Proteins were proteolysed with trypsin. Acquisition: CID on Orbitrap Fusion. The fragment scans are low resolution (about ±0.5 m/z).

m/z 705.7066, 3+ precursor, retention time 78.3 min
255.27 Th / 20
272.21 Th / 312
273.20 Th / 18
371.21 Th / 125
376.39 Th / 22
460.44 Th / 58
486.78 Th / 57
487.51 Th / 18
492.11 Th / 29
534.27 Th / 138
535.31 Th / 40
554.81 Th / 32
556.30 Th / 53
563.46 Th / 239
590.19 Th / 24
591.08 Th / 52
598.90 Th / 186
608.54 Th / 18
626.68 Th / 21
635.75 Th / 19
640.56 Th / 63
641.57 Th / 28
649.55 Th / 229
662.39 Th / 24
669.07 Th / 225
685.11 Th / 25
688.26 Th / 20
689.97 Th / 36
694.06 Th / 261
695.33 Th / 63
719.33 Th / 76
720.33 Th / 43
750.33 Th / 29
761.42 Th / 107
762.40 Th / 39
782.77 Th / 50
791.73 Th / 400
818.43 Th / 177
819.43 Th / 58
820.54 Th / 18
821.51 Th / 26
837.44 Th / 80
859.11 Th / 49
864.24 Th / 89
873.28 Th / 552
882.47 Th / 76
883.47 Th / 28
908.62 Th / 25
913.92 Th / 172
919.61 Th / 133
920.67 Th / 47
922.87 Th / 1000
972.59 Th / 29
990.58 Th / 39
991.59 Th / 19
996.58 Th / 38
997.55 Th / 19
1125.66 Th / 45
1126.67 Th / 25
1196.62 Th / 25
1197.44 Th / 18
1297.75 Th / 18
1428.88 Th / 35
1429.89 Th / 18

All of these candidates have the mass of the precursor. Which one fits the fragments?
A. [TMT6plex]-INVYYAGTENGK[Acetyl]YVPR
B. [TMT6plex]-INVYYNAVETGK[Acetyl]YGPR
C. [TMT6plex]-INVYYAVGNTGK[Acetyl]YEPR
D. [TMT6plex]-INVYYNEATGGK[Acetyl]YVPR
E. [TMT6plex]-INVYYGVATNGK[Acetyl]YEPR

Option D.

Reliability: near certain, 99%
Peak identities:
272.21 y2
371.21 y3
534.27 y4
761.42 y6
818.43 y7
919.61 y8
990.58 y9
556.30 b3
719.33 b4
882.47 b5
996.58 b6
1125.66 b7
563.46 b7++
1196.62 b8
598.90 b8++
649.55 b9++
791.73 b12++
873.28 b13++
922.87 b14++
972.59 y9-H2O
486.78 y9-H2O++
689.97 y12-H2O++
669.07 b10-H2O++
864.24 b13-H2O++ or b13-NH3++
913.92 b14-NH3++ or b14-H2O++
535.31 y4 isotope
720.33 b4 isotope
762.40 y6 isotope
819.43 y7 isotope
883.47 b5 isotope
920.67 y8 isotope
991.59 y9 isotope
997.55 b6 isotope
1126.67 b7 isotope
1197.44 b8 isotope